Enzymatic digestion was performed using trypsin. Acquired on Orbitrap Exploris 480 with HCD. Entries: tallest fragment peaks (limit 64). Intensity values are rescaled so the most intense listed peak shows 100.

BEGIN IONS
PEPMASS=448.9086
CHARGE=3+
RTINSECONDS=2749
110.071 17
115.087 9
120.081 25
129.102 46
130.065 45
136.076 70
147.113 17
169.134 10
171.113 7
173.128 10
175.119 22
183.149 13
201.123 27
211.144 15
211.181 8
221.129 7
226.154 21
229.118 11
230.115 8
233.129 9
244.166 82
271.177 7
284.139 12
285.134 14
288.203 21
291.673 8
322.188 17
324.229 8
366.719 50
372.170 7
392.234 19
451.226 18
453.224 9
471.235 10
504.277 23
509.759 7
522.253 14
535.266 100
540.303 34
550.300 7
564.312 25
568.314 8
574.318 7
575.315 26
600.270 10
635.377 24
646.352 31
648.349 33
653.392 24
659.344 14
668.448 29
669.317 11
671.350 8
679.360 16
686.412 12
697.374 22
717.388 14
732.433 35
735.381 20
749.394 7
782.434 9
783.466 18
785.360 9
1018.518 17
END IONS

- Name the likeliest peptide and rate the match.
    TPKPWSLSC[+57.0215]LR (very high)

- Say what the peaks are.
  535.27 y4, 648.35 y5, 175.12 y1, 288.20 y2, 735.38 y6, 1018.52 y8, 679.36 b6-H2O, 271.18 y2-NH3, 171.11 a2, 509.76 y8++